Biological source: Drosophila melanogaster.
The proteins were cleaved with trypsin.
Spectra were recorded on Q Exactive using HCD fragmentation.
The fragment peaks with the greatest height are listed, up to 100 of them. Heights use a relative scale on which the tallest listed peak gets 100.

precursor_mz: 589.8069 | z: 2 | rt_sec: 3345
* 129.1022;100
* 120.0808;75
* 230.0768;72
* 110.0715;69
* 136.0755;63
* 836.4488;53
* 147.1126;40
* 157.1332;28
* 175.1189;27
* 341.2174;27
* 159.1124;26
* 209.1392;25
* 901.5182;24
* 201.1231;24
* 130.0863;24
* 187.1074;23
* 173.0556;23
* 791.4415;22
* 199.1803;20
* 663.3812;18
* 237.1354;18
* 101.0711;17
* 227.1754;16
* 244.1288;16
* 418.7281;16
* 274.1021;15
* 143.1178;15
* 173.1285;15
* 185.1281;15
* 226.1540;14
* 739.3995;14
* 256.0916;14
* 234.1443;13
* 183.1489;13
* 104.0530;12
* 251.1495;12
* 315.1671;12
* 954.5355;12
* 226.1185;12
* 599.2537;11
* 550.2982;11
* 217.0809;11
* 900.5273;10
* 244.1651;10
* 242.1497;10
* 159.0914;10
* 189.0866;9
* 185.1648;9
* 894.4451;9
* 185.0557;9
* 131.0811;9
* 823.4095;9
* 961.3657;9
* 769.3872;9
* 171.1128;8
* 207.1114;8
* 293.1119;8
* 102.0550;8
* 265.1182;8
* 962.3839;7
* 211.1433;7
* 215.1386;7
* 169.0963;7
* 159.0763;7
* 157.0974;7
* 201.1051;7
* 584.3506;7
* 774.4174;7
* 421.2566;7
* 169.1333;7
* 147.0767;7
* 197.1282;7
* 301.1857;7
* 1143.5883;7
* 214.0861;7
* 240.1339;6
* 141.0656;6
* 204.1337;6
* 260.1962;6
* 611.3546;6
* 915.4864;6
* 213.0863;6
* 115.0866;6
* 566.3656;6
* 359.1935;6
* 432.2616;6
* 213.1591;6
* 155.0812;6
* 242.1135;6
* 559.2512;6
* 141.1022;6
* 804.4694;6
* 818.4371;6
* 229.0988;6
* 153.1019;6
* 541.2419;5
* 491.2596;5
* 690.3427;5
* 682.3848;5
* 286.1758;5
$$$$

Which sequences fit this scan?
DGGLPGSSTFLK (99%)

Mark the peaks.
120.0808 is immonium F | 129.1022 is y1-H2O+ | 130.0863 is y1-NH3+ | 147.1126 is y1+ | 173.0556 is b2+ | 230.0768 is b3+ | 242.1135 is int. PGS | 260.1962 is y2+ | 418.7281 is y8++ | 739.3995 is y7+ | 818.4371 is y8-H2O+ | 836.4488 is y8+

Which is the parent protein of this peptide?
Fl(2)d-associated complex component (Flacc, Q9VWN4), residues 745 to 756.

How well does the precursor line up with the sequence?
From the calculated m/z, 589.8062, an error of +1.1 ppm follows.